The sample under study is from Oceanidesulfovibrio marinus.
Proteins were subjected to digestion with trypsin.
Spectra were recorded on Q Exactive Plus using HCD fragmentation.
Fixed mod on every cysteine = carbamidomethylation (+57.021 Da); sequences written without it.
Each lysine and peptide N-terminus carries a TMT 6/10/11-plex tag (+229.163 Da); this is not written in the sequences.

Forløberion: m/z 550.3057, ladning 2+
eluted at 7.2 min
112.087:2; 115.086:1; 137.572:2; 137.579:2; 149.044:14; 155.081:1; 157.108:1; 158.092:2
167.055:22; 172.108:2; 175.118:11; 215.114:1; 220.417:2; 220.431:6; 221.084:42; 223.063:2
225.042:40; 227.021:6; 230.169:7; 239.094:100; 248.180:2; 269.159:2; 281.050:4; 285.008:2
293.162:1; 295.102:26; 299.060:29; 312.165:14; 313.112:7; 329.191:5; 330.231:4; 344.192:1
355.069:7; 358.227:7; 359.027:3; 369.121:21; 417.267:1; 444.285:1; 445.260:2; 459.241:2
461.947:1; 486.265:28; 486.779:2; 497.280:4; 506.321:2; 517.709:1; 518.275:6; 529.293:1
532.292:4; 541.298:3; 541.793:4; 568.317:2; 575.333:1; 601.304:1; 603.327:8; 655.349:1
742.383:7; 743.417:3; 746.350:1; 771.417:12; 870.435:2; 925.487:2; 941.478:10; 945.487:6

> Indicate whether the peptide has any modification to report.
The answer is no.

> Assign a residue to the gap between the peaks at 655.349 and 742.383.
Here the gap is 87.034, a match for serine (S) with its residue mass of 87.032.

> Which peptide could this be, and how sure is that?
1) QSSAPAPGR: 99%

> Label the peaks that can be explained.
R-NH3 immonium	112.087
y1-H2O+	157.108
y1-NH3+	158.092
y1+	175.118
y2-NH3+	215.114
cleaved tag	230.169
y3-NH3+	312.165
y3+	329.191
a1+	330.231
b1+	358.227
a2+	417.267
b2+	445.260
y5+	497.280
b3+	532.292
precursor-H2O++	541.298
precursor-NH3++	541.793
y6+	568.317
a4+	575.333
b4+	603.327
y7+	655.349
y8+	742.383
a6+	743.417
b6+	771.417
b8+	925.487

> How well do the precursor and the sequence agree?
Calculated m/z: 550.3065; error: -1.5 ppm.